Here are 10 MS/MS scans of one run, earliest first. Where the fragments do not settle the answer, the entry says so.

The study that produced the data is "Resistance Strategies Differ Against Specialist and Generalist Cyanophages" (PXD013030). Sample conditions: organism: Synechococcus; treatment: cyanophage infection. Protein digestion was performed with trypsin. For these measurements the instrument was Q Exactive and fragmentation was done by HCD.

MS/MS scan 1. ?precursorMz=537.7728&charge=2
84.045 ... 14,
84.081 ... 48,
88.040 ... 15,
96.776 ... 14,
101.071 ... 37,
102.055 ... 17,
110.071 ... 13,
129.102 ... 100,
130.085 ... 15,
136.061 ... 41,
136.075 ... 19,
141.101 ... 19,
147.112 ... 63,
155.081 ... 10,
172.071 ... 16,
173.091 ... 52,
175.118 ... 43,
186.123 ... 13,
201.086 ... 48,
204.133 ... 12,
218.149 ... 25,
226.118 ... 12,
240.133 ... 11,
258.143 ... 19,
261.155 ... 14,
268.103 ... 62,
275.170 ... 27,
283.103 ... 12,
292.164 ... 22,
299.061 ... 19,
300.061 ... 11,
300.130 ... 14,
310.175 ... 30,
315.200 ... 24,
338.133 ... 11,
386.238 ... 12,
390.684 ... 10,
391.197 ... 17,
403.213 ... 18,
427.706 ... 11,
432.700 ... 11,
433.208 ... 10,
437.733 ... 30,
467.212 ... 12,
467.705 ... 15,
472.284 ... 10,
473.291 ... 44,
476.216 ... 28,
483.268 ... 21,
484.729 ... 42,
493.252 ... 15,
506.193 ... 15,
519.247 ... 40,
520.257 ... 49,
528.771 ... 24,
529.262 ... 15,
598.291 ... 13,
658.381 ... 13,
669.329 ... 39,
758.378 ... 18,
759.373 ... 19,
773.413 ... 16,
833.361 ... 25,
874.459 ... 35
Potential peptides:
1) AETDSK[+57.0215]APAK (70%)
Assignments: 147.112 [y1], 218.149 [y2], 315.200 [y3], 386.238 [y4], 658.381 [y6], 773.413 [y7], 874.459 [y8], 437.733 [y8(2+)], 201.086 [b2], 129.102 [y1-H2O], 130.085 [y1-NH3], 493.252 [y9-H2O(2+)], 173.091 [a2], 528.771 [prec-H2O(2+)], 529.262 [prec-NH3(2+)], 240.133 [APA internal], 84.045 [immonium E-H2O], 84.081 [immonium K-NH3], 88.040 [immonium D], 102.055 [immonium E]

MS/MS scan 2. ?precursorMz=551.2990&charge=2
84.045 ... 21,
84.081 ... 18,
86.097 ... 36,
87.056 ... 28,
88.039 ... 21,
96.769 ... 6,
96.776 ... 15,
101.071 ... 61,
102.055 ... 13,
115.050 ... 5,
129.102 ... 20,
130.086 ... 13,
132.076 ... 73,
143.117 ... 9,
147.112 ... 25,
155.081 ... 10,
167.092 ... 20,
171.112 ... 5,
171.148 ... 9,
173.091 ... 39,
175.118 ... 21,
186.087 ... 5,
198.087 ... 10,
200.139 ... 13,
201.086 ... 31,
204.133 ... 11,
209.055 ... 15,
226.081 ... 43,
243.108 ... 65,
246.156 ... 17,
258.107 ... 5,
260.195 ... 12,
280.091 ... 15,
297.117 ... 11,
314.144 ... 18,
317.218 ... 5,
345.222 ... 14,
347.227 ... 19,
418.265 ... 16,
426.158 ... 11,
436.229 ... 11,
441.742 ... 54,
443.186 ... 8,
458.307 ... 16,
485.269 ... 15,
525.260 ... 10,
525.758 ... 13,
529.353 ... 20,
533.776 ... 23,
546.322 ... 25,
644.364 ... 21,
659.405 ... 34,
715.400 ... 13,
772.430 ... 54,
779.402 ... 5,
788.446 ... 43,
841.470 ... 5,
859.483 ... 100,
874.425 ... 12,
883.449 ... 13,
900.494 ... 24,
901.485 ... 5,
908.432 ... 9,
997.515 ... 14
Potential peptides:
1) NQAEIQASIK (99%)
PTMs: none
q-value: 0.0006
Stretches of unproven order: N1-Q2
Assignments: 147.112 [y1], 260.195 [y2], 347.227 [y3], 418.265 [y4], 546.322 [y5], 659.405 [y6], 788.446 [y7], 859.483 [y8], 243.108 [b2], 314.144 [b3], 443.186 [b4], 129.102 [y1-H2O], 130.086 [y1-NH3], 841.470 [y8-H2O], 485.269 [y9-H2O(2+)], 226.081 [b2-NH3], 297.117 [b3-NH3], 426.158 [b4-NH3], 87.056 [a1], 84.045 [immonium E-H2O], 84.081 [immonium K-NH3], 86.097 [immonium L/I], 101.071 [immonium Q], 102.055 [immonium E]

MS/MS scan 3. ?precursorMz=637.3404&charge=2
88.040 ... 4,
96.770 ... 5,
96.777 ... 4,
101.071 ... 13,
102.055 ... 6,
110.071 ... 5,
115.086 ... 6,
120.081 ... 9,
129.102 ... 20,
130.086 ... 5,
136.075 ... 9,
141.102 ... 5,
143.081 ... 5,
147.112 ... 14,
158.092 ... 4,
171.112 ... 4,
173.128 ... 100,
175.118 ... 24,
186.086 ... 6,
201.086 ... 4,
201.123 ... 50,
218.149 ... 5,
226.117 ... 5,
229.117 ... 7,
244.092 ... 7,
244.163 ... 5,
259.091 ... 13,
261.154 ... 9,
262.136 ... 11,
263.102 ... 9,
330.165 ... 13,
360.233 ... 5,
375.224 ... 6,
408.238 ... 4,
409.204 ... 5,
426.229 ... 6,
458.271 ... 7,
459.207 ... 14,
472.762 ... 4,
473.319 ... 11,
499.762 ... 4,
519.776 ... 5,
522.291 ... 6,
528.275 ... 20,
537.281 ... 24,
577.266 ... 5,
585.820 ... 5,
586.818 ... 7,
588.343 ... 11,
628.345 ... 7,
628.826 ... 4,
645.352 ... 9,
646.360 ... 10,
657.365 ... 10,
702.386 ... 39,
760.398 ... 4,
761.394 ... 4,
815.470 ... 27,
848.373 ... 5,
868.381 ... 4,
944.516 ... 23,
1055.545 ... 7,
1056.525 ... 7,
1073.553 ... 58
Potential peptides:
1) TVEEINDLK[+57.0215]R (90%)
PTMs: carbamidomethylation on K9
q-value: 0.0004
Stretches of unproven order: none
Assignments: 175.118 [y1], 360.233 [y2], 473.319 [y3], 588.343 [y4], 702.386 [y5], 815.470 [y6], 408.238 [y6(2+)], 944.516 [y7], 472.762 [y7(2+)], 1073.553 [y8], 537.281 [y8(2+)], 586.818 [y9(2+)], 201.123 [b2], 330.165 [b3], 459.207 [b4], 158.092 [y1-NH3], 1055.545 [y8-H2O], 1056.525 [y8-NH3], 528.275 [y8-H2O(2+)], 173.128 [a2], 628.826 [prec-NH3(2+)], 229.117 [VE internal], 259.091 [EE internal], 88.040 [immonium D], 102.055 [immonium E]

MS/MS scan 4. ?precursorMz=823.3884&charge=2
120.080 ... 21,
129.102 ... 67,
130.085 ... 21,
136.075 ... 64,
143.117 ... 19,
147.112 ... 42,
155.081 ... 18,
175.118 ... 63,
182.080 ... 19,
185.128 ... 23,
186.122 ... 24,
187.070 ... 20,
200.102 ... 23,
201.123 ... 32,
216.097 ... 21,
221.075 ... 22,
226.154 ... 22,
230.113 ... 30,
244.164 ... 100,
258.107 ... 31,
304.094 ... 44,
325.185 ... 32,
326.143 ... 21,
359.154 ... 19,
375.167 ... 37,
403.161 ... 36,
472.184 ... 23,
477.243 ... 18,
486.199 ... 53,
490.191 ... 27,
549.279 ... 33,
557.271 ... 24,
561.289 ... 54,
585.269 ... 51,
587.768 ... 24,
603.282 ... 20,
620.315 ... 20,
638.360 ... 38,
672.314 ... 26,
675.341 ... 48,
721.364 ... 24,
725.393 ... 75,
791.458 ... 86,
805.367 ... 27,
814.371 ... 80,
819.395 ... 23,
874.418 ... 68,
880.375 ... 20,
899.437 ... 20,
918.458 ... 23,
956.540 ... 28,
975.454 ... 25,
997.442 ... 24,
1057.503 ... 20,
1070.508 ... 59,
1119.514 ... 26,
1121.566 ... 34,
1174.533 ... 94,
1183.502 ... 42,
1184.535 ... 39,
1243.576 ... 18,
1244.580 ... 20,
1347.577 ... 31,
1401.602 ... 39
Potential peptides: unassigned

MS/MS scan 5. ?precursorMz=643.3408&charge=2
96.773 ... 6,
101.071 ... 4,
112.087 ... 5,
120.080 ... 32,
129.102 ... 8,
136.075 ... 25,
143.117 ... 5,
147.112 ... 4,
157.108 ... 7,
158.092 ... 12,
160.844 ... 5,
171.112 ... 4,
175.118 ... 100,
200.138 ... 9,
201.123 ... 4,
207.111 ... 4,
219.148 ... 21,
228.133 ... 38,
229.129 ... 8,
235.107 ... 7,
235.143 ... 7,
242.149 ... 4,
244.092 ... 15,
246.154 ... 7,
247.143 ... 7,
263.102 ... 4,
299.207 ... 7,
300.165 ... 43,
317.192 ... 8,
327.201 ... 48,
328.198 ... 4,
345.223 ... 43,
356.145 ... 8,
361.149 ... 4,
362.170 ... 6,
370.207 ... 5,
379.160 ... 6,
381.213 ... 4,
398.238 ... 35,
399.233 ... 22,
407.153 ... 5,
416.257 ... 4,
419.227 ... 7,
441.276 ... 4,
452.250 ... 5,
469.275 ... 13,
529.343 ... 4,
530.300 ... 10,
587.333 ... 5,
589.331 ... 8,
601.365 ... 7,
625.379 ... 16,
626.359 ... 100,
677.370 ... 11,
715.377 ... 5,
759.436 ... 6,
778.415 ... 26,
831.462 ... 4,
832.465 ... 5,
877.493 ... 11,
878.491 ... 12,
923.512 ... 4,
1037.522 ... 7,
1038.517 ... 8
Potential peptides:
1) VFDYGLGISANK with an M+2 precursor (60%)
Assignments: 147.112 [y1], 419.227 [y4], 589.331 [y6], 759.436 [y8], 1037.522 [y10], 247.143 [b2], 362.170 [b3], 129.102 [y1-H2O], 229.129 [b2-H2O], 219.148 [a2], 120.080 [immonium F], 136.075 [immonium Y], 1038.517 [y10 isotope]

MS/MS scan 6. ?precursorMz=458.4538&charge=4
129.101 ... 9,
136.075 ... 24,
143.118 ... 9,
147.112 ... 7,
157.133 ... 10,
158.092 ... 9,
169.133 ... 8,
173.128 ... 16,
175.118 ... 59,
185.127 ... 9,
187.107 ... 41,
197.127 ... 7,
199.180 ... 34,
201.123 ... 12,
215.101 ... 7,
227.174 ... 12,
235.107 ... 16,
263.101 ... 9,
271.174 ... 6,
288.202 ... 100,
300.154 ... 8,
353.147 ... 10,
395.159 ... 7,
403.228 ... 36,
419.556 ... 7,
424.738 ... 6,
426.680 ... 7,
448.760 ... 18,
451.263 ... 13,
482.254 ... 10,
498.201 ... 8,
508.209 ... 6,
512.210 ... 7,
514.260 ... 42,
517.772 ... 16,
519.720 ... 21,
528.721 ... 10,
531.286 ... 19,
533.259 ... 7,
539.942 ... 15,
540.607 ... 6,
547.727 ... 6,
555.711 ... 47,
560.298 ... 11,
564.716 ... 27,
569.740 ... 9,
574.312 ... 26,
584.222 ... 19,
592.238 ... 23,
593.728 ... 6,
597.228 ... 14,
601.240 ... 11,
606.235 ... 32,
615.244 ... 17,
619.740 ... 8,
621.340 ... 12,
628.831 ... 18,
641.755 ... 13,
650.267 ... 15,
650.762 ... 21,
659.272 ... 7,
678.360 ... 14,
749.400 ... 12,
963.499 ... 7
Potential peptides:
1) EGYFPVAPNDTAQDIR plus a calcium ion in place of two protons (+37.947 Da), site not determined (40%)
Assignments: 175.118 [y1], 288.202 [y2], 403.228 [y3], 531.286 [y4], 569.740 [y10(2+)], 158.092 [y1-NH3], 271.174 [y2-NH3], 514.260 [y4-NH3], 136.075 [immonium Y]

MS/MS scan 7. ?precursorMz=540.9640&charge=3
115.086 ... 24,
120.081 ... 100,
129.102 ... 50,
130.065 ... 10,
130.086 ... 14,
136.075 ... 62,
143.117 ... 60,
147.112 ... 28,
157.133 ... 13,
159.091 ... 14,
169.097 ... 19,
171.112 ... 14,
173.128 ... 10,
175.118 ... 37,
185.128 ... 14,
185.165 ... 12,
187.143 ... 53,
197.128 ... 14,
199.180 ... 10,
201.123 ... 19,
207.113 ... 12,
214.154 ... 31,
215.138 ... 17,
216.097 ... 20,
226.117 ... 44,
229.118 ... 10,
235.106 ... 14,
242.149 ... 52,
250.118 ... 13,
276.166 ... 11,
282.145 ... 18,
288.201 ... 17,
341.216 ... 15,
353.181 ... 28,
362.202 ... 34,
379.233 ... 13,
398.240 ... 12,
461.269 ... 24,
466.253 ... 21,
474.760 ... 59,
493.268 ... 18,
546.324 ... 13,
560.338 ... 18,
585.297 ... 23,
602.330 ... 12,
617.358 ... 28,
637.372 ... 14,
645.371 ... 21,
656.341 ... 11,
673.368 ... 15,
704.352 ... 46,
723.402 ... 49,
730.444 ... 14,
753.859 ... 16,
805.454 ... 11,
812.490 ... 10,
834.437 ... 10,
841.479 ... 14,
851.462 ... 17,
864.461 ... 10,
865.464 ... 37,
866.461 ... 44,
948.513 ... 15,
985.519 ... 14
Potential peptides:
1) [+57.0215]-LAVGFGAPQYVVSQK (85%)
PTMs: carbamidomethylation on the N-terminus
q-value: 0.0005
Stretches of unproven order: F5-G6, S13-Q14
Assignments: 147.112 [y1], 362.202 [y3], 461.269 [y4], 560.338 [y5], 723.402 [y6], 851.462 [y7], 948.513 [y8], 474.760 [y8(2+)], 171.112 [b1], 242.149 [b2], 341.216 [b3], 398.240 [b4], 602.330 [b6], 673.368 [b7], 129.102 [y1-H2O], 130.086 [y1-NH3], 834.437 [y7-NH3], 143.117 [a1], 214.154 [a2], 645.371 [a7], 169.097 [AP internal], 216.097 [SQ internal], 226.117 [PQ internal], 120.081 [immonium F], 136.075 [immonium Y]

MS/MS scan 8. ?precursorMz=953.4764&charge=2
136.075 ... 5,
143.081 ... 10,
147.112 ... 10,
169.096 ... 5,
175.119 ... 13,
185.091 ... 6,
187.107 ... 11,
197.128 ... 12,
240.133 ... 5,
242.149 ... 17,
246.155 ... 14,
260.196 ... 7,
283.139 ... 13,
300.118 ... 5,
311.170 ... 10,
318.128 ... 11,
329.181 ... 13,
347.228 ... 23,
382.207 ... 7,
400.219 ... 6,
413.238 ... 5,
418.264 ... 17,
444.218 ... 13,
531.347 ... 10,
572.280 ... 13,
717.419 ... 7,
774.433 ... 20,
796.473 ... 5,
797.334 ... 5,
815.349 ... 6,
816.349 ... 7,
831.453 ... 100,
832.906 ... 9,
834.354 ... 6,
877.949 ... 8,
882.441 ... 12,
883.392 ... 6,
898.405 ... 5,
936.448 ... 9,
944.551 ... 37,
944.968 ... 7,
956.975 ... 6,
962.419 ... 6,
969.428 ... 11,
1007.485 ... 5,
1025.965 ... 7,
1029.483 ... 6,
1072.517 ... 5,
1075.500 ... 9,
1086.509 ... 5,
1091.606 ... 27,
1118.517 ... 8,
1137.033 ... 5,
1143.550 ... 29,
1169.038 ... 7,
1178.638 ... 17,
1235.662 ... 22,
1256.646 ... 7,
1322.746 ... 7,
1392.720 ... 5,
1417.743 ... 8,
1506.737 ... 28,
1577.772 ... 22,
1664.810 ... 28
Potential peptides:
1) AAVSAD[-18.0106]SSGSFIGGGELASLK (40%)
2) AAVSADSS[-18.0106]GSFIGGGELASLK (25%)
3) AAVSADS[-18.0106]SGSFIGGGELASLK (25%)
Assignments (first sequence): 147.112 [y1], 260.196 [y2], 347.228 [y3], 418.264 [y4], 531.347 [y5], 774.433 [y8], 831.453 [y9], 1091.606 [y11], 1178.638 [y12], 1235.662 [y13], 1506.737 [y16], 1577.772 [y17], 1664.810 [y18], 832.906 [y18(2+)], 882.441 [y19(2+)], 143.081 [b2], 242.149 [b3], 329.181 [b4], 400.219 [b5], 815.349 [b10], 962.419 [b11], 1075.500 [b12], 311.170 [b4-H2O], 382.207 [b5-H2O], 797.334 [b10-H2O], 944.968 [prec-NH3(2+)], 169.096 [VS-H2O internal], 187.107 [VS internal], 816.349 [b10 isotope]

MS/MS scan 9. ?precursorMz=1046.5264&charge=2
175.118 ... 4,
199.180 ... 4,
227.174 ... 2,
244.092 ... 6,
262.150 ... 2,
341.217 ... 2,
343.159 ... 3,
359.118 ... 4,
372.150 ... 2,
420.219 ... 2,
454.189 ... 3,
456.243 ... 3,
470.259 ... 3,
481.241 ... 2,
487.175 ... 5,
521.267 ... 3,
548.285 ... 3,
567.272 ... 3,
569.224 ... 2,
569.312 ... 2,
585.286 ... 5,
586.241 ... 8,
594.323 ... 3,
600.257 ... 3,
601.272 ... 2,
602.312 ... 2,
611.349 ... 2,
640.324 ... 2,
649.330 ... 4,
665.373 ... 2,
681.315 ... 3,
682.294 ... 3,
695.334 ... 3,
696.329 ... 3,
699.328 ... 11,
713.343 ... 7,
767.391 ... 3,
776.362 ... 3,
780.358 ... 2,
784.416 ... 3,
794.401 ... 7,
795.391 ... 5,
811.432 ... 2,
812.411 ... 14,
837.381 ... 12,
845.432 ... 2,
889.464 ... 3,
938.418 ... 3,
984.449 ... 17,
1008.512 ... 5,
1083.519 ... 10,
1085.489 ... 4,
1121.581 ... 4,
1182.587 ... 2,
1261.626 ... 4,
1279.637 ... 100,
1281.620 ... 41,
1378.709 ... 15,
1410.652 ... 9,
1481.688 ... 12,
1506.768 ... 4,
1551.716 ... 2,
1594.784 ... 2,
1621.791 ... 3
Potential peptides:
1) GIVNNLAEPVFSSDTP[+15.9949]M[+15.9949]IR (75%)
Assignments: 175.118 [y1], 548.285 [y4], 649.330 [y5], 938.418 [y8], 1085.489 [y9], 1281.620 [y11], 1410.652 [y12], 1481.688 [y13], 1594.784 [y14], 611.349 [b6], 811.432 [b8], 481.241 [b5-NH3], 594.323 [b6-NH3], 794.401 [b8-NH3]

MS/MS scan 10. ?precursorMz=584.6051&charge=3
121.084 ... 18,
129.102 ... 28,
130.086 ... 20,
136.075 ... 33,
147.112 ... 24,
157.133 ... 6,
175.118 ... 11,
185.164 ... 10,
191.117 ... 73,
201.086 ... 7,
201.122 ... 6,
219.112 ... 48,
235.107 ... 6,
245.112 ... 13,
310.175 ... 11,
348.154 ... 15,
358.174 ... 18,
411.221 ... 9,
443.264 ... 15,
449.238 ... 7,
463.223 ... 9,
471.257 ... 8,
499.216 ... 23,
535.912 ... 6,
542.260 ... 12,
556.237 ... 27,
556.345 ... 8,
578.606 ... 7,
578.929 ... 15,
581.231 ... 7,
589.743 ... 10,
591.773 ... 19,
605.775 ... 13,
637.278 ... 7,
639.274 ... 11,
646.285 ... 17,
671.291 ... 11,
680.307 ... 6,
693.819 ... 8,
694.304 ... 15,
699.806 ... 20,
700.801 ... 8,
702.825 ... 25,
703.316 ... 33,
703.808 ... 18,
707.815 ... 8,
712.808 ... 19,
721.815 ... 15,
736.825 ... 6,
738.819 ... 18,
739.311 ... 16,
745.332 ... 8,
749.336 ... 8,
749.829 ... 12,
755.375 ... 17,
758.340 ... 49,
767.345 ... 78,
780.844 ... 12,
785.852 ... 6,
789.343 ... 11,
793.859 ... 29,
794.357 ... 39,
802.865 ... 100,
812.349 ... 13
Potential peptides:
1) FAELIQAADNVMTYK and a potassium ion in place of a proton (+37.956 Da), position not fixed by the fragments (90%)
Assignments: 147.112 [y1], 310.175 [y2], 411.221 [y3], 542.260 [y4], 755.375 [y6], 589.743 [y10(2+)], 646.285 [y11(2+)], 702.825 [y12(2+)], 767.345 [y13(2+)], 802.865 [y14(2+)], 219.112 [b2], 348.154 [b3], 129.102 [y1-H2O], 130.086 [y1-NH3], 581.231 [y10-NH3(2+)], 637.278 [y11-H2O(2+)], 693.819 [y12-H2O(2+)], 694.304 [y12-NH3(2+)], 758.340 [y13-H2O(2+)], 793.859 [y14-H2O(2+)], 794.357 [y14-NH3(2+)], 191.117 [a2], 578.606 [prec-H2O(3+)], 578.929 [prec-NH3(3+)], 201.086 [AE internal], 136.075 [immonium Y]